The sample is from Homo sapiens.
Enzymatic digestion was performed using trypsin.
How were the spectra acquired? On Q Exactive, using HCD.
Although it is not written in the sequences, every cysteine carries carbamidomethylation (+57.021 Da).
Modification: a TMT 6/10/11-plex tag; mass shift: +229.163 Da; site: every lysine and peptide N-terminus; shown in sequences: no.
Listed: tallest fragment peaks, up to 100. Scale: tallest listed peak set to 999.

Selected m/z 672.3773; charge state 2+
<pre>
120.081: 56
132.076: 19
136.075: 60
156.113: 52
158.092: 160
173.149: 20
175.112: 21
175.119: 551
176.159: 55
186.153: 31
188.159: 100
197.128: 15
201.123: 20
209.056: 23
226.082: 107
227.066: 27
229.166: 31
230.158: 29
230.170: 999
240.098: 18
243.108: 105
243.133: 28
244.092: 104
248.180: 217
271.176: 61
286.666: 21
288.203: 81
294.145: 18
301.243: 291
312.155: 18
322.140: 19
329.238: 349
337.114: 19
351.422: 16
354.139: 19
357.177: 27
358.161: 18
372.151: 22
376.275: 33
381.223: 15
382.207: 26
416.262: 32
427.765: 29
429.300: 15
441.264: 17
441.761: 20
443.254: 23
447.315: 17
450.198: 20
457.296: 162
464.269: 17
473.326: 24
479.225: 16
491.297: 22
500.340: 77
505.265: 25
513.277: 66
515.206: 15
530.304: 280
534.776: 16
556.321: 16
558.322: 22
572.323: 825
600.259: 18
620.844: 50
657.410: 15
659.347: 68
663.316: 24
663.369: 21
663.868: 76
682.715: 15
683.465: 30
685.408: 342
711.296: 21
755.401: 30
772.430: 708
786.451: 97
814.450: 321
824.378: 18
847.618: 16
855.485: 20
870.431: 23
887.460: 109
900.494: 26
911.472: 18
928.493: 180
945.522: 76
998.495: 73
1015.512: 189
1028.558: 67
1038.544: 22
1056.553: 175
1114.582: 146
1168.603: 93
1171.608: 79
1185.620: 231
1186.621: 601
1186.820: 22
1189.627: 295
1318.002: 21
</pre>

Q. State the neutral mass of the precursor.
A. It is 1342.740 Da, since (m/z − 1.00728) × 2 gives that value.

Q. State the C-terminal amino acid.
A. R, arginine.

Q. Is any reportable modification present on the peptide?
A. No.

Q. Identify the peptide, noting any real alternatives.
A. VQDLENQLR (prob. 99%)

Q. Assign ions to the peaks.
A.
175.119	y1
288.203	y2
416.262	y3
530.304	y4
659.347	y5
772.430	y6
887.460	y7
1015.512	y8
329.238	b1
457.296	b2
572.323	b3
685.408	b4
814.450	b5
928.493	b6
1056.553	b7
158.092	y1-NH3
271.176	y2-NH3
513.277	y4-NH3
755.401	y6-NH3
870.431	y7-NH3
998.495	y8-NH3
911.472	b6-NH3
1038.544	b7-H2O
301.243	a1
429.300	a2
657.410	a4
786.451	a5
900.494	a6
1028.558	a7
663.369	precursor-H2O 2+
663.868	precursor-NH3 2+
243.108	internal-NQ
243.133	internal-LE
244.092	internal-QD
354.139	internal-ENQ-H2O
357.177	internal-QDL
358.161	internal-DLE
372.151	internal-ENQ
230.170	tag ion

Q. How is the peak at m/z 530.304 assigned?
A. m/z 530.304 is due to y4, that is, the last 4 residues (NQLR), charge 1+.

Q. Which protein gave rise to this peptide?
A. PTB domain-containing engulfment adapter protein 1 (GULP1, Q9UBP9), residues 187 to 195.

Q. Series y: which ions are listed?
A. y1, y2, y3, y4, y5, y6, y7 and y8.

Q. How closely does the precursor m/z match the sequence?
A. A theoretical m/z of 672.3777 puts the error at -0.5 ppm.